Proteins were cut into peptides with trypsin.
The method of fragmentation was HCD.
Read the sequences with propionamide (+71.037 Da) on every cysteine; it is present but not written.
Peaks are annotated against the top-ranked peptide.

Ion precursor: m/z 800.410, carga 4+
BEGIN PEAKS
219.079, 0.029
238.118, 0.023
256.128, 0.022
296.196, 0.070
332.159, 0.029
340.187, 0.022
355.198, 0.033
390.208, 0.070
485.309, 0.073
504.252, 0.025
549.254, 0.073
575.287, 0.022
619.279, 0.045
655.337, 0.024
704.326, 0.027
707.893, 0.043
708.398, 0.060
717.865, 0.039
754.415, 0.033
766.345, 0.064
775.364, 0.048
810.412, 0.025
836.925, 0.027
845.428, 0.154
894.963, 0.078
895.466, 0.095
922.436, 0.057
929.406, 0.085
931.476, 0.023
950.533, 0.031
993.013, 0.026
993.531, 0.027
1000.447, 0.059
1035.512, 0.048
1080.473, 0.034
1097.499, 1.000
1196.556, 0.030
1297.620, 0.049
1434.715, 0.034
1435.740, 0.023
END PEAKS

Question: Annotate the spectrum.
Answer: y3 +SQR = 390.208, y5 +ND = 619.279, y6 +F = 766.345, y7 +Y = 929.406, y8 +A = 1000.447, y9 +P = 1097.499, y9²⁺ = 549.254, y10 +V = 1196.556, y11 +T = 1297.620, b4 = 504.252, b5 +A = 575.287, b6 +E = 704.326, b7 +A = 775.364, b8 +F = 922.436, b9 +L = 1035.512, b13 = 1434.715, b13²⁺ = 717.865, b16²⁺ +PSA = 845.428, b17²⁺ +V = 894.963, y9-NH3 = 1080.473, b16-NH3²⁺ = 836.925, b19-H2O²⁺ = 993.013, b19-NH3²⁺ = 993.531, int PSA-H2O = 238.118, int PSA = 256.128, int PAY = 332.159, int VPSA = 355.198, b17²⁺ 13C = 895.466

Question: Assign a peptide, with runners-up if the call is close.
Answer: M[+15.9949]KEVAEAFLGKDVPSAVITVPAYFNDSQR
Chance of being right: 99%

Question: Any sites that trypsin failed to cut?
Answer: 2; cleavage was missed after K2 and K11.

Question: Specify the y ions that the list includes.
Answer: y3, y5, y6, y7, y8, y9, y10 and y11.

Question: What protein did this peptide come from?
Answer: Heat shock protein 70 (PANT1444_LOCUS8552, A0A7S0HJD5, Phaeocystis antarctica), residues 76 to 104.